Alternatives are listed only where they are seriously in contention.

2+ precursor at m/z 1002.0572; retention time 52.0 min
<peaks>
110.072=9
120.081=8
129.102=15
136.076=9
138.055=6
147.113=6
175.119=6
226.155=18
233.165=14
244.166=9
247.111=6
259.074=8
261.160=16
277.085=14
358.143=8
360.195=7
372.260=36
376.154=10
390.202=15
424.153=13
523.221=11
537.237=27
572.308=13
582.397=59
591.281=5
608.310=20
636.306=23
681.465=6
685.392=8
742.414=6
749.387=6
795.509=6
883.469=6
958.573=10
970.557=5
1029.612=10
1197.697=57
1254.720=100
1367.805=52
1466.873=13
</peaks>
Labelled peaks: 120.081 imm. F | 129.102 y1-H2O | 136.076 imm. Y | 147.113 y1 | 226.155 int. PK | 233.165 a2 | 247.111 int. M[Oxidation]V | 259.074 int. EM[Oxidation]-H2O | 261.160 b2 | 277.085 int. EM[Oxidation] | 358.143 int. EM[Oxidation]V-H2O | 360.195 int. M[Oxidation]VL | 372.260 y3 | 376.154 int. EM[Oxidation]V | 390.202 b3 | 424.153 int. FEM[Oxidation] | 523.221 int. FEM[Oxidation]V | 537.237 b4 | 572.308 b5-CH4SO | 582.397 y5 | 608.310 a5 | 636.306 b5 | 681.465 y6 | 685.392 b6-CH4SO | 742.414 b7-CH4SO | 749.387 b6 | 795.509 y7 | 958.573 y8 | 1029.612 y9 | 1197.697 y11 | 1254.720 y12 | 1367.805 y13 | 1466.873 y14
Putative peptide: LFEM[Oxidation]VLGPAAYNVPLPKK, probability 99%
Elemental formula: C95H151N21O24S
Calculated monoisotopic mass: 2002.0962 Da
Error: +1.8 ppm
Bonds covered: 13 of 17
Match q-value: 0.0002
Order taken from the database: L1-F2, P8-A9, P14-L15, P16-K17

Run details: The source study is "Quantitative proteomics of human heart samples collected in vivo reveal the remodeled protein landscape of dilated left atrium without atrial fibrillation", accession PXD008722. Species sampled: Homo sapiens. Sample details: material: right atrium biopsy; clinical group: mitral valve regurgitation; fraction: 7. Proteolysis was carried out with trypsin. Which instrument and fragmentation? Q Exactive and HCD.